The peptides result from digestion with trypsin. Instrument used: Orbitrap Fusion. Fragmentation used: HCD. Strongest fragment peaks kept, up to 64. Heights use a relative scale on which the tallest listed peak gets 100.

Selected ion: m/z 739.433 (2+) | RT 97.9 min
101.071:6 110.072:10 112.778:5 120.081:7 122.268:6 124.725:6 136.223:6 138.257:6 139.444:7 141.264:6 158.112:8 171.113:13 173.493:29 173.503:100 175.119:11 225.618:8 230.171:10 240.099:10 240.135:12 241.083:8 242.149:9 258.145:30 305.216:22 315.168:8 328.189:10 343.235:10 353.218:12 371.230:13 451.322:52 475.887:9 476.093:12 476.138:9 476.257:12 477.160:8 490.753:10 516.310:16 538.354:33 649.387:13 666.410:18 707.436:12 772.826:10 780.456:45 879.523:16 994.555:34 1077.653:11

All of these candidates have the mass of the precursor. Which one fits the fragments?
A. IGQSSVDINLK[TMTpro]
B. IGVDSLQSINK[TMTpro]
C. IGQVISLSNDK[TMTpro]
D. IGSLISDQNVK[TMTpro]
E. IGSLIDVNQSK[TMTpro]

Final answer: E, IGSLIDVNQSK[TMTpro]. Ion types: b and y; matched: 2 for A, 2 for B, 2 for C, 5 for D and 9 for E.

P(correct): 0.99
What each peak is: {"y1": 451.322, "y4": 780.456, "y6": 994.555, "y2": 538.354, "b3": 258.145, "tag ion": 305.216, "y3": 666.410, "y5": 879.523, "y3-NH3": 649.387, "b2": 171.113, "b4": 371.230, "b4-H2O": 353.218, "b3-H2O": 240.135, "a4": 343.235, "internal-IDV": 328.189, "immonium Q": 101.071}